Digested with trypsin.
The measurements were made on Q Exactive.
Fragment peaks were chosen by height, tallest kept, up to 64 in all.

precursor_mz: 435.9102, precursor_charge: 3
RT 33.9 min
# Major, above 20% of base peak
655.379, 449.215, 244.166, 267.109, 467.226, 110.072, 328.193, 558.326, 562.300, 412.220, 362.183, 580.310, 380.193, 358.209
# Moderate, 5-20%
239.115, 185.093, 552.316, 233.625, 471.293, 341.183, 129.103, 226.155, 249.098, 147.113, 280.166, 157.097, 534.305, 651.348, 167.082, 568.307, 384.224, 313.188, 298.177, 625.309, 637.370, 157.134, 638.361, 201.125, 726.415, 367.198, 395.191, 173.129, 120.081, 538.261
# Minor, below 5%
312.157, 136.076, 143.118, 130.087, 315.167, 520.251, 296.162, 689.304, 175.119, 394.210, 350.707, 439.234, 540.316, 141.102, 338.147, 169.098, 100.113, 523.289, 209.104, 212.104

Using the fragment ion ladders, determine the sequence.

The precursor at m/z 435.9102 with charge 3+ has a neutral mass of 1304.709 Da.

y ions, from the C-terminus, starting at water plus a proton (19.018):
y1 147.113: +128.095 = K
y2 244.166: +97.053 = P
y3 358.209: +114.043 = N
y4 471.293: +113.084 = L/I
y5 558.326: +87.033 = S
y6 655.379: +97.053 = P
y7 726.415: +71.036 = A
MH+ exceeds the last y ion by 579.30, corresponding to a gap that this step does not resolve

b ions: N-terminus first, starting mass one proton (1.007):
b2 267.109: +266.102 = possibly E + H
b3 380.193: +113.084 = L/I
b4 467.226: +87.033 = S
b5 580.310: +113.084 = L/I
b6 651.348: +71.038 = A

Result: [266.102]LSLAPSLNPK, incomplete where a mass is shown. L stands for leucine or isoleucine, which have the same mass.

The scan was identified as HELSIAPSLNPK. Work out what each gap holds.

The gap of 266.102 is HE, calculated 266.102.
The whole peptide comes to 1304.709 Da, against 1304.709 measured.

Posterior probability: 0.99
Fragment matches: 110.072 Imm-H, 129.103 y1-H2O, 130.087 y1-NH3, 141.102 internal AP-CO, 147.113 y1, 157.097 internal PS-CO, 167.082 internal PS-H2O, 169.098 internal AP, 173.129 internal LS-CO, 185.093 internal PS, 201.125 internal LS, 212.104 internal NP, 226.155 y2-H2O, 239.115 a2, 244.166 y2, 249.098 b2-H2O, 267.109 b2, 280.166 internal PSL-H2O, 298.177 internal PSL, 315.167 internal SLN, 328.193 y6(2+), 341.183 y3-NH3, 358.209 y3, 362.183 b3-H2O, 380.193 b3, 412.220 internal PSLN, 439.234 a4, 449.215 b4-H2O, 467.226 b4, 471.293 y4, 540.316 y5-H2O, 552.316 a5, 558.326 y5, 562.300 b5-H2O, 580.310 b5, 637.370 y6-H2O, 651.348 b6, 655.379 y6, 726.415 y7